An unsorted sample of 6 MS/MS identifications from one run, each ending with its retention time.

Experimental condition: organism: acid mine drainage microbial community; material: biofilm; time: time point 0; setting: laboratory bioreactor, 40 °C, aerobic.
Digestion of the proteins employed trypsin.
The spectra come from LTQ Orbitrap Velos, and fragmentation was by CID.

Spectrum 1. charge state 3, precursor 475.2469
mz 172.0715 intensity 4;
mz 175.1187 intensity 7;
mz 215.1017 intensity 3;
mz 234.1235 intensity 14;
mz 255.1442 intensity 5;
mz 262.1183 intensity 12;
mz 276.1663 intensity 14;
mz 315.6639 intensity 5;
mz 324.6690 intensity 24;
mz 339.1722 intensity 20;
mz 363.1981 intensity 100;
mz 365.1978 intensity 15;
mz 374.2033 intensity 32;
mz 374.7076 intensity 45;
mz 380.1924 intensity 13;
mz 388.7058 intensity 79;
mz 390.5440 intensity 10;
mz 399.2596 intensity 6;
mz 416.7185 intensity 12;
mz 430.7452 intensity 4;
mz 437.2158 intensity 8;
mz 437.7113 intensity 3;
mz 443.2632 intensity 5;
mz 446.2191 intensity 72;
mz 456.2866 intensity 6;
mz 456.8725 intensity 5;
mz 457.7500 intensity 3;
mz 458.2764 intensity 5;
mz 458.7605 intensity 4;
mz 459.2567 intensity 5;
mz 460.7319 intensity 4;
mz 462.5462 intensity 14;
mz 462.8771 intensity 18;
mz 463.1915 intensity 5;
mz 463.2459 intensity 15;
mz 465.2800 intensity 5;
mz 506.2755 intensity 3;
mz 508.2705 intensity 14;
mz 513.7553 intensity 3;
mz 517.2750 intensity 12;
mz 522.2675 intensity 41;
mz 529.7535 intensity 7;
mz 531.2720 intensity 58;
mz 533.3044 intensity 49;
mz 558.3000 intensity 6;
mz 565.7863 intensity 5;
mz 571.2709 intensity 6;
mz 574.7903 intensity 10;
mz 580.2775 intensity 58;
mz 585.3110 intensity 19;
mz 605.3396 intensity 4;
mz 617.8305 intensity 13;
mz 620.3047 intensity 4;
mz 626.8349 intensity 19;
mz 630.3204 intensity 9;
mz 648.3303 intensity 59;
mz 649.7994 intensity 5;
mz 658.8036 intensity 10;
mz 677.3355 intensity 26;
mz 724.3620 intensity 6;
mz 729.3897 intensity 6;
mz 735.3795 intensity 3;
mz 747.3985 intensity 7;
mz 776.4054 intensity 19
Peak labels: 175.12: y1+ | 276.17: y2+ | 363.20: y3+ | 533.30: y5+ | 648.33: y6+ | 324.67: y6++ | 747.40: y7+ | 374.20: y7++ | 430.75: y8++ | 626.83: y12++ | 172.07: b2+ | 677.34: b7+ | 339.17: b7++ | 776.41: b8+ | 388.71: b8++ | 446.22: b9++ | 531.27: b11++ | 574.79: b12++ | 458.28: y4-H2O+ | 459.26: y4-NH3+ | 630.32: y6-H2O+ | 315.66: y6-H2O++ | 729.39: y7-H2O+ | 365.20: y7-H2O++ | 457.75: y9-NH3++ | 617.83: y12-H2O++ | 380.19: b8-NH3++ | 437.22: b9-H2O++ | 522.27: b11-H2O++ | 565.79: b12-H2O++ | 215.10: internal-VD | 506.28: internal-PHSAI | 605.34: internal-PHSAIV
Call: GNPHSAIVDGLSTR
How sure: 99%
tR = 51.3 min

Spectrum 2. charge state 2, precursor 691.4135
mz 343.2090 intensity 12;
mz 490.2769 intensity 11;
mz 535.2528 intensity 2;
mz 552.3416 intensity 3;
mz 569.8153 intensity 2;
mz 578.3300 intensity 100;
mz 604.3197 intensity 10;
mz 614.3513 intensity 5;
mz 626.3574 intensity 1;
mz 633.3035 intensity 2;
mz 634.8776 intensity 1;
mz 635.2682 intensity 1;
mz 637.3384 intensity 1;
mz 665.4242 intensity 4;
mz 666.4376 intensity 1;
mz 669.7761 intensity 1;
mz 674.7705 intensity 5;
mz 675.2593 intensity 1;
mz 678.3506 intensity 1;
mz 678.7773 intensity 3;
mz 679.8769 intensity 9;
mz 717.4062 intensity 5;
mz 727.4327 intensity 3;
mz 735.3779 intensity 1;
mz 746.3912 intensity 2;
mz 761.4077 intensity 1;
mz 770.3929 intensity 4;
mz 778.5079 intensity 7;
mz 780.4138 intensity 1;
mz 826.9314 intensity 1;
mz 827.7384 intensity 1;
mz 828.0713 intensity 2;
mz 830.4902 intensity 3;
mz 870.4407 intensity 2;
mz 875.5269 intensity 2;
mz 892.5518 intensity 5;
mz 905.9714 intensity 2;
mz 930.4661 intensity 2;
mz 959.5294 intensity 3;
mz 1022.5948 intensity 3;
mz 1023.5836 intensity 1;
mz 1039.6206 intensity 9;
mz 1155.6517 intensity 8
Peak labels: 343.21: y3+ | 490.28: y4+ | 604.32: y5+ | 717.41: y6+ | 830.49: y7+ | 959.53: y8+ | 1155.65: y10+ | 578.33: y10++ | 634.88: y11++ | 552.34: b5+ | 665.42: b6+ | 778.51: b7+ | 892.55: b8+ | 1039.62: b9+ | 569.82: y10-NH3++ | 626.36: y11-NH3++ | 875.53: b8-NH3+ | 1022.59: b9-NH3+
Call: ILPVEILNFPAR
How sure: 99%
tR = 93.4 min

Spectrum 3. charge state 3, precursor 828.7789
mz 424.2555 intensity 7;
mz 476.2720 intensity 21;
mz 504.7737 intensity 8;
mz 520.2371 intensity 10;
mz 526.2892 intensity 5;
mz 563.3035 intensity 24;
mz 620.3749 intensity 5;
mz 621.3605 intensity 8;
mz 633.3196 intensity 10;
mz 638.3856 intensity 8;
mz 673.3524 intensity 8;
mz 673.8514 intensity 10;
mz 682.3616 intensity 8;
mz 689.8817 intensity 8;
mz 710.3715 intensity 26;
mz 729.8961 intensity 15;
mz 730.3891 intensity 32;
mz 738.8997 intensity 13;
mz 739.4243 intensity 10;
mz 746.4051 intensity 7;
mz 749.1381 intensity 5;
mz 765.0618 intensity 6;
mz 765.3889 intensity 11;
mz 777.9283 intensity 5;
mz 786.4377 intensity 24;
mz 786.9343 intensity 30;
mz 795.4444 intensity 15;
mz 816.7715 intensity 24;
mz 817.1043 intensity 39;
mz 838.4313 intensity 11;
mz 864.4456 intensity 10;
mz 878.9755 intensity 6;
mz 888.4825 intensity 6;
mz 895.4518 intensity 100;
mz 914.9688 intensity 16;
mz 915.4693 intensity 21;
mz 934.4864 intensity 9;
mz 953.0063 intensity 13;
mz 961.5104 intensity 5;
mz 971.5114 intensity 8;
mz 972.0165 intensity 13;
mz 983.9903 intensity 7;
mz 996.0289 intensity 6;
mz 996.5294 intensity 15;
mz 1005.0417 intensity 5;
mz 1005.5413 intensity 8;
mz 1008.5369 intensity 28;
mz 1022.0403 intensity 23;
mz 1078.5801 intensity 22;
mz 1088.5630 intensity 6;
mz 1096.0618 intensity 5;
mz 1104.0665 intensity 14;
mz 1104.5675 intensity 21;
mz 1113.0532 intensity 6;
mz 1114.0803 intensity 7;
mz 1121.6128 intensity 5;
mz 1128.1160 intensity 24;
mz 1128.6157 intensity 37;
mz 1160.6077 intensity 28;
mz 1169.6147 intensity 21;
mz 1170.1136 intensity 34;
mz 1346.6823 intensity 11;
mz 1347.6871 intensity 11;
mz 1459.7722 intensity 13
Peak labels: 476.27: y4+ | 563.30: y5+ | 710.37: y6+ | 838.43: y7+ | 895.45: y8+ | 1008.54: y9+ | 504.77: y9++ | 1121.61: y10+ | 689.88: y12++ | 864.45: y15++ | 914.97: y16++ | 971.51: y17++ | 1022.04: y18++ | 1078.58: y19++ | 1128.12: y20++ | 682.36: b12++ | 738.90: b13++ | 795.44: b14++ | 961.51: b17++ | 1005.04: b18++ | 1169.61: b21++ | 1170.11: y21-NH3++ | 424.26: b4-H2O+ | 526.29: b5-NH3+ | 638.39: b6-H2O+ | 1088.56: b10-H2O+ | 1346.68: b12-NH3+ | 673.35: b12-H2O++ | 673.85: b12-NH3++ | 1459.77: b13-NH3+ | 729.90: b13-H2O++ | 730.39: b13-NH3++ | 786.44: b14-H2O++ | 786.93: b14-NH3++ | 878.98: b16-H2O++ | 953.01: b17-NH3++ | 996.03: b18-H2O++ | 996.53: b18-NH3++ | 1104.07: b20-H2O++ | 1104.57: b20-NH3++ | 1160.61: b21-H2O++ | 520.24: internal-FDKE | 915.47: y16++ isotope | 972.02: y17++ isotope | 1005.54: b18++ isotope | 1128.62: y20++ isotope | 1347.69: b12-NH3+ isotope
Call: QTVITLTSFDKELLGQFSSEIK
How sure: 99%
tR = 104.3 min

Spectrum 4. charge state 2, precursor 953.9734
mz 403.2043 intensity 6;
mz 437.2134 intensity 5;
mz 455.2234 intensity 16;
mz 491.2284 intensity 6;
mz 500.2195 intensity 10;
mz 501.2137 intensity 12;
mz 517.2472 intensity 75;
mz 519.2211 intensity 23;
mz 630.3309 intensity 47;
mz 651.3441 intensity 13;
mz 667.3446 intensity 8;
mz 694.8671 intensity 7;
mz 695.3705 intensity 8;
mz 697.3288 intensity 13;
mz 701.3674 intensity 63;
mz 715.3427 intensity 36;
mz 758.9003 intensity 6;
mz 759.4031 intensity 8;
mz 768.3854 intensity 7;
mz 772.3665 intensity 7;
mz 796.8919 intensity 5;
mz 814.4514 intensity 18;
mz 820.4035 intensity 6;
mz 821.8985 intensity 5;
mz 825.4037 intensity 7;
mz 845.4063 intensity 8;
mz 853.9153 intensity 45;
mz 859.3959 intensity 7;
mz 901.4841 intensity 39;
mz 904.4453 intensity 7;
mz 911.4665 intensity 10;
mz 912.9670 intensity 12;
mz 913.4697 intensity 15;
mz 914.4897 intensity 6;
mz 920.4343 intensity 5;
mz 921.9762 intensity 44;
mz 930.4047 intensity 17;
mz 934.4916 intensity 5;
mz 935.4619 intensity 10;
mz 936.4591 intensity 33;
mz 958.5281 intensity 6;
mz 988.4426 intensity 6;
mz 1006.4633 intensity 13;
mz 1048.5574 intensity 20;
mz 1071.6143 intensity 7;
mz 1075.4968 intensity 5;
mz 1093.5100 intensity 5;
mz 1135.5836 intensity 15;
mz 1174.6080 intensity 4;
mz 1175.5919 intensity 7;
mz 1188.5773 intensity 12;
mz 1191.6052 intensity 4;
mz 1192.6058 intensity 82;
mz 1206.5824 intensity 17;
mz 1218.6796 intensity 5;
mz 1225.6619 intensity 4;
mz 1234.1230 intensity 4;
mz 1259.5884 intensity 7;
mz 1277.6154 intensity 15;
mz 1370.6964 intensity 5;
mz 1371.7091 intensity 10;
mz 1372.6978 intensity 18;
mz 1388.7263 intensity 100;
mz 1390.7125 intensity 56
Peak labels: 403.20: y3+ | 517.25: y4+ | 630.33: y5+ | 701.37: y6+ | 814.45: y7+ | 901.48: y8+ | 1048.56: y9+ | 1135.58: y10+ | 1192.61: y11+ | 1388.73: y13+ | 694.87: y13++ | 768.39: y14++ | 796.89: y15++ | 825.40: y16++ | 853.92: y17++ | 904.45: y18++ | 519.22: b6+ | 715.34: b8+ | 772.37: b9+ | 859.40: b10+ | 1006.46: b11+ | 1206.58: b13+ | 1277.62: b14+ | 1390.71: b15+ | 500.22: y4-NH3+ | 1371.71: y13-NH3+ | 845.41: y17-NH3++ | 455.22: b6-CH4SO+ | 501.21: b6-H2O+ | 651.34: b8-CH4SO+ | 697.33: b8-H2O+ | 1188.58: b13-H2O+ | 1372.70: b15-H2O+ | 491.23: a6+ | 921.98: precursor-CH4SO++ | 695.37: y13++ isotope
Call: VTGGGM[+15.9949]PVGSFSLAINNNR
How sure: 99%
tR = 67.9 min

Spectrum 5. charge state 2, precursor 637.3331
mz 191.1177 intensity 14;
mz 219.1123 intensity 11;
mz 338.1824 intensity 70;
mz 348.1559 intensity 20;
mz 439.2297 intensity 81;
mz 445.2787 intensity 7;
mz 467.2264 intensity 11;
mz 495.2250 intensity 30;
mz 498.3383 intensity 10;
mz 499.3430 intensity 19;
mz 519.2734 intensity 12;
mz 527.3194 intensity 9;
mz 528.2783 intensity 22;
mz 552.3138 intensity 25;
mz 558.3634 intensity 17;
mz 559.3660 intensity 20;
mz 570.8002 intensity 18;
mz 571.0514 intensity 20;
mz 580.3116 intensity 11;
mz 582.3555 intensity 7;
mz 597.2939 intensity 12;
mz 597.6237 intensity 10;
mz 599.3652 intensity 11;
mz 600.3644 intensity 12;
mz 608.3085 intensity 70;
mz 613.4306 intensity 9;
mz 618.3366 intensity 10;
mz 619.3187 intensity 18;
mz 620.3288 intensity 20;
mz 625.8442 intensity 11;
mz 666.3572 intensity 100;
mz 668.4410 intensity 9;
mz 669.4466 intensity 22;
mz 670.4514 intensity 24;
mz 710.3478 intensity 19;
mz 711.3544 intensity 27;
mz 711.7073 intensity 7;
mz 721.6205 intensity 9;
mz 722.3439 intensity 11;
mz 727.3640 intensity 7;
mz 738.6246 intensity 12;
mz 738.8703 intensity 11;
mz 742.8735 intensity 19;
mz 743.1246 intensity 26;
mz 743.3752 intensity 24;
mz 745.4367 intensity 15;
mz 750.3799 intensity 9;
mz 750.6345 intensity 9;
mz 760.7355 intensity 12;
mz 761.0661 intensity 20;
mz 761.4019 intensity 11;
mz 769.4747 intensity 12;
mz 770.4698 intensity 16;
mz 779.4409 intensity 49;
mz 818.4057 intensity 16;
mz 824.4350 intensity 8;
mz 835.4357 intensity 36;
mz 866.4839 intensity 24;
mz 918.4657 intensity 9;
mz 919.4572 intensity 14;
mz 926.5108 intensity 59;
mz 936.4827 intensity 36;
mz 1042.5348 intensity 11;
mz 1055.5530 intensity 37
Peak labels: 338.18: y2+ | 439.23: y3+ | 552.31: y4+ | 666.36: y5+ | 779.44: y6+ | 926.51: y7+ | 1055.55: y8+ | 528.28: y8++ | 219.11: b2+ | 348.16: b3+ | 495.23: b4+ | 608.31: b5+ | 722.34: b6+ | 835.44: b7+ | 936.48: b8+ | 519.27: y8-H2O++ | 818.41: b7-NH3+ | 918.47: b8-H2O+ | 919.46: b8-NH3+ | 191.12: a2+ | 467.23: a4+ | 580.31: a5+
Call: AFEFINLTYR
How sure: 99%
tR = 87.4 min

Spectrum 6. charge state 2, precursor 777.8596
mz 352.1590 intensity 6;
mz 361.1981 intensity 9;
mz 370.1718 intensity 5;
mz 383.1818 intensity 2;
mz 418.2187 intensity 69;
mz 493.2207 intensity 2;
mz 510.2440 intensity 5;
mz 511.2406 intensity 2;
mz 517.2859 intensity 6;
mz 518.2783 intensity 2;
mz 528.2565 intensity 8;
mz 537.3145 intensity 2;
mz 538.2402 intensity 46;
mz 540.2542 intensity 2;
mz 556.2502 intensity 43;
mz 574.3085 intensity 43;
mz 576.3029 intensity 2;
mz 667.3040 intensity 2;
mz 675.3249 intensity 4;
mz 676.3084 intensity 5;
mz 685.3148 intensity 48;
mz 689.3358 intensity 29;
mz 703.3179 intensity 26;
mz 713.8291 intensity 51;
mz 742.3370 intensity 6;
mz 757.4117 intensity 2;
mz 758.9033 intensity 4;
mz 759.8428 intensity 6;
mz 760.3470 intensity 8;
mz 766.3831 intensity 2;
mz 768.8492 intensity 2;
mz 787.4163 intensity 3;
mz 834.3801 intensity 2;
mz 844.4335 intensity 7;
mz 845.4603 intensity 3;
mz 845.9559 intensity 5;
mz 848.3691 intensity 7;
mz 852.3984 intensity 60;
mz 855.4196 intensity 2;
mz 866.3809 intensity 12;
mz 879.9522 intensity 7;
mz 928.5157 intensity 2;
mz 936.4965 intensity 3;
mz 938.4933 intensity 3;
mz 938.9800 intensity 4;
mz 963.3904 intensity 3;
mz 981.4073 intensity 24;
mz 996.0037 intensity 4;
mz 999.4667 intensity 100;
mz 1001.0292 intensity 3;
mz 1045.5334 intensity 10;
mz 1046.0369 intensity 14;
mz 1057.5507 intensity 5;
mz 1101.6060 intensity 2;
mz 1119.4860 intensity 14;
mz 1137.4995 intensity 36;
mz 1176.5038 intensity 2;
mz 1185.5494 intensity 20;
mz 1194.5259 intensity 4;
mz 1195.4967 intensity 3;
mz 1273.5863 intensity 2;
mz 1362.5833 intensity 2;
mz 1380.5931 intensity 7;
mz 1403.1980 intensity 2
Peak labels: 361.20: y2+ | 418.22: y3+ | 517.29: y4+ | 574.31: y5+ | 689.34: y6+ | 852.40: y7+ | 999.47: y8+ | 1185.55: y9+ | 685.31: y11++ | 713.83: y12++ | 742.34: y13++ | 370.17: b5+ | 556.25: b6+ | 703.32: b7+ | 866.38: b8+ | 981.41: b9+ | 1137.50: b11+ | 1194.53: b12+ | 1380.59: b13+ | 834.38: y7-H2O+ | 676.31: y11-H2O++ | 352.16: b5-H2O+ | 538.24: b6-H2O+ | 848.37: b8-H2O+ | 963.39: b9-H2O+ | 1119.49: b11-H2O+ | 1176.50: b12-H2O+ | 1362.58: b13-H2O+ | 528.26: a6+ | 675.32: a7+ | 768.85: precursor-H2O++
Call: AGGPSWFYDGVGWR
How sure: 99%
tR = 87.5 min